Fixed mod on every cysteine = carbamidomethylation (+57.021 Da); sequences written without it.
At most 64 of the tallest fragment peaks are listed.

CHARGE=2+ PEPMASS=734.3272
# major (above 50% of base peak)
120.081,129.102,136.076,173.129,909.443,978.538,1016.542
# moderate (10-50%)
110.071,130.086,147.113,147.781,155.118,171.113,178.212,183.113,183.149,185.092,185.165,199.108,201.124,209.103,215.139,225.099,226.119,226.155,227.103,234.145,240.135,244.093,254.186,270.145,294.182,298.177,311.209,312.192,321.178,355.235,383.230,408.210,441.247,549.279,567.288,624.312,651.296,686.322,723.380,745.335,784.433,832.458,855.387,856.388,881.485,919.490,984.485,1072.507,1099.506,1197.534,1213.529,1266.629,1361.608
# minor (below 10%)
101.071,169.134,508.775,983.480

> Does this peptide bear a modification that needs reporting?
Yes (phosphorylation on S14).

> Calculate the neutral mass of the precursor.
Using (m/z − 1.00728) × 2, the mass is 1466.640 Da.

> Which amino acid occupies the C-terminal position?
That is serine (S).

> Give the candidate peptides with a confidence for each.
AHASTVGVADYLPS(+79.97), very likely, 95%

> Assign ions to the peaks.
immonium H 110.071
immonium Y 136.076
y2-H3PO4 185.092
b2 209.103
y3-H3PO4 298.177
b6-H2O 549.279
b6 567.288
b7 624.312
b8 723.380
b10 909.443
b11 1072.507

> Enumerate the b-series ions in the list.
b2, b6, b7, b8, b10 and b11.